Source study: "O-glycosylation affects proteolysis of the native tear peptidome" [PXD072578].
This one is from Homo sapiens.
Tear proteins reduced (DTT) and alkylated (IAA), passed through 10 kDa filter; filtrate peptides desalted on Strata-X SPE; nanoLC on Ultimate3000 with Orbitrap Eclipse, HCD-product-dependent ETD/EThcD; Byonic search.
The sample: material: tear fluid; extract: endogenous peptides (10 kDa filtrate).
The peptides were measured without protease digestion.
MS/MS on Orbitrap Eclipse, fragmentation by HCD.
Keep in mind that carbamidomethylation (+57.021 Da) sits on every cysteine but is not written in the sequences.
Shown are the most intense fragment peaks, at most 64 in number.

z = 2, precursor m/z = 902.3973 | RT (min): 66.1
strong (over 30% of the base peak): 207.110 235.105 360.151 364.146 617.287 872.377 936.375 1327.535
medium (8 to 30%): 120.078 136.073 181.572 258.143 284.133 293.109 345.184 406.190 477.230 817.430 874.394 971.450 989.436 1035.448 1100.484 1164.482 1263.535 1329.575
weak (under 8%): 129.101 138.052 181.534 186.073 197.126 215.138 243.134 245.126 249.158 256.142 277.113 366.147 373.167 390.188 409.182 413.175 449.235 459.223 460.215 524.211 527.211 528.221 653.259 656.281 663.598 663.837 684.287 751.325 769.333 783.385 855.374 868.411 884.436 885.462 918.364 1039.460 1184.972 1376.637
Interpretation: SFEIYEVPWEDRM(+15.99)S
Match probability: 0.99
Elemental formula: C81H114N18O27S
Bonds covered: 9 of 13
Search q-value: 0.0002
Protein match: Cystatin-S (CST4, P01036)
Location: 119-132
Organism: Homo sapiens
Precursor neutral mass: 1802.780 Da
Fragment ions: 120.08: imm. F, 136.07: imm. Y, 197.13: internal VP, 207.11: a2, 215.14: internal EI-28, 235.11: b2, 243.13: internal EI, 277.11: internal FE, 293.11: internal YE, 345.18: y3-64, 364.15: b3, 409.18: y3, 413.18: internal PWE, 449.24: a4, 459.22: b4-18, 477.23: b4, 524.21: y4, 653.26: y5, 751.33: b6-18, 769.33: b6, 868.41: b7, 872.38: y7-64, 918.36: y7-18, 936.38: y7, 971.45: y8-64, 1035.45: y8, 1100.48: y9-64, 1164.48: y9, 1327.54: y10, 1376.64: y11-64